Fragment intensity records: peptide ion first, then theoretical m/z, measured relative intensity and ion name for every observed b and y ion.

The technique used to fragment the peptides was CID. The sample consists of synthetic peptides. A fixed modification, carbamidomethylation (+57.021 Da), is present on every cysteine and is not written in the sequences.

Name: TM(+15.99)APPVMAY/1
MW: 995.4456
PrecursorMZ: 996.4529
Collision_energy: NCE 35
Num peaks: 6
580.280 20 y5
613.301 310 b6
677.333 999 y6
744.342 749 b7
748.370 330 y7
815.379 729 b8

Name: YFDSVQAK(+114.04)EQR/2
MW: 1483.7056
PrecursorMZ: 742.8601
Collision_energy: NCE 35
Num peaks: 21
303.178 200 y2
311.139 90 b2
426.166 190 b3
432.220 310 y3
437.230 20 y6^2+
486.765 20 y7^2+
513.198 90 b4
530.281 80 y8^2+
587.794 340 y9^2+
612.266 140 b5
661.328 120 y10^2+
674.358 470 y4
745.395 20 y5
811.362 100 b7
873.454 999 y6
972.522 190 y7
1053.500 230 b8
1059.554 230 y8
1174.581 210 y9
1182.543 120 b9
1310.601 80 b10

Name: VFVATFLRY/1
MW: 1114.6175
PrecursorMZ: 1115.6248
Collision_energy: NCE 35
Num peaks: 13
338.182 10 y2
346.213 20 b3
417.250 40 b4
451.266 30 y3
518.297 70 b5
598.335 40 y4
665.366 100 b6
699.382 70 y5
770.420 50 y6
778.450 40 b7
869.488 80 y7
934.551 999 b8
1016.556 20 y8

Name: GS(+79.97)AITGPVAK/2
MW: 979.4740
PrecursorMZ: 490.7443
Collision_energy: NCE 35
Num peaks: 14
147.113 20 y1
218.150 20 y2
296.064 10 b3
378.734 50 y8^2+
409.148 230 b4
414.271 40 y4
462.234 999 y9^2+
471.293 290 y5
510.196 70 b5
572.340 490 y6
685.424 40 y7
756.461 20 y8
763.339 10 b8
834.376 20 b9

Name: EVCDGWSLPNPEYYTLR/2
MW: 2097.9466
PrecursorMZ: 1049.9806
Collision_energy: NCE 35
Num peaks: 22
389.149 20 b3
552.314 50 y4
561.197 10 b5
715.377 40 y5
747.277 70 b6
798.396 30 y13^2+
834.309 60 b7
844.420 20 y6
935.925 30 y15^2+
941.473 170 y7
947.393 180 b8
985.459 60 y16^2+
1152.568 999 y9
1158.488 30 b10
1265.652 160 y10
1352.684 260 y11
1384.584 10 b12
1538.764 20 y12
1547.647 20 b13
1595.785 20 y13
1710.710 30 b14
1924.842 20 b16

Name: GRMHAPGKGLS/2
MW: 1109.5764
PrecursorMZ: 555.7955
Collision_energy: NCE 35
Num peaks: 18
214.130 40 b2
325.663 30 b6^2+
345.170 30 b3
354.174 60 b7^2+
404.250 40 y4
418.221 390 b8^2+
446.732 190 b9^2+
461.272 40 y5
482.229 250 b4
503.274 999 b10^2+
527.285 40 y10^2+
629.362 110 y7
650.319 30 b6
707.341 60 b7
766.421 10 y8
835.436 60 b8
892.457 10 b9
897.461 30 y9

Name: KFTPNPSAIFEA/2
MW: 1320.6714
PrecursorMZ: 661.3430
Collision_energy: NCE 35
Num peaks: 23
219.098 50 y2
276.171 30 b2
366.166 200 y3
377.218 80 b3
386.703 20 b7^2+
474.271 20 b4
478.764 30 b9^2+
479.250 110 y4
550.287 20 y5
552.298 110 b10^2+
588.314 180 b5
616.819 999 b11^2+
637.319 40 y6
685.367 50 b6
734.372 210 y7
772.399 30 b7
843.436 220 b8
848.415 20 y8
945.468 170 y9
956.520 529 b9
1046.515 50 y10
1103.588 370 b10
1193.584 20 y11

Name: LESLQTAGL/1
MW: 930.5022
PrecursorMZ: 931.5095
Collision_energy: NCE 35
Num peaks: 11
330.166 32 b3
361.208 11 y4
443.250 32 b4
489.267 97 y5
571.309 247 b5
602.351 54 y6
672.356 247 b6
689.383 140 y7
743.393 999 b7
800.415 301 b8
818.425 54 y8

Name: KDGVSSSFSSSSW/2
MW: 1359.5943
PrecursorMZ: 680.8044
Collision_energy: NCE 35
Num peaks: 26
205.097 160 y1
244.129 90 b2
292.129 290 y2
331.161 50 b7^2+
379.161 90 y3
400.219 210 b4
448.211 30 b9^2+
466.193 110 y4
487.251 120 b5
491.727 10 b10^2+
535.243 50 b11^2+
553.225 310 y5
574.283 210 b6
578.759 110 b12^2+
661.315 200 b7
700.294 150 y6
787.326 190 y7
808.384 569 b8
874.358 130 y8
895.416 330 b9
961.390 430 y9
982.448 350 b10
1060.458 10 y10
1069.480 539 b11
1117.480 30 y11
1156.512 999 b12

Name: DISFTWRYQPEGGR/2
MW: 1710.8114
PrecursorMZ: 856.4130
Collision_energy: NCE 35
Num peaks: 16
289.162 50 y3
515.257 80 y5
574.783 20 y9^2+
625.307 30 y10^2+
643.316 30 y6
698.841 30 y11^2+
712.336 10 b11^2+
742.357 60 y12^2+
769.357 30 b13^2+
798.900 999 y13^2+
806.379 110 y7
906.447 30 b7
1069.510 20 b8
1197.569 90 b9
1423.664 90 b11
1537.707 20 b13

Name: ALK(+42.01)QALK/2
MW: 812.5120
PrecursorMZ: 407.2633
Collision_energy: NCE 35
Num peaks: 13
147.113 120 y1
185.128 200 b2
242.150 10 b4^2+
260.197 100 y2
315.203 160 y5^2+
331.234 60 y3
355.234 180 b3
371.745 160 y6^2+
459.293 220 y4
483.293 20 b4
554.330 100 b5
629.398 999 y5
667.414 210 b6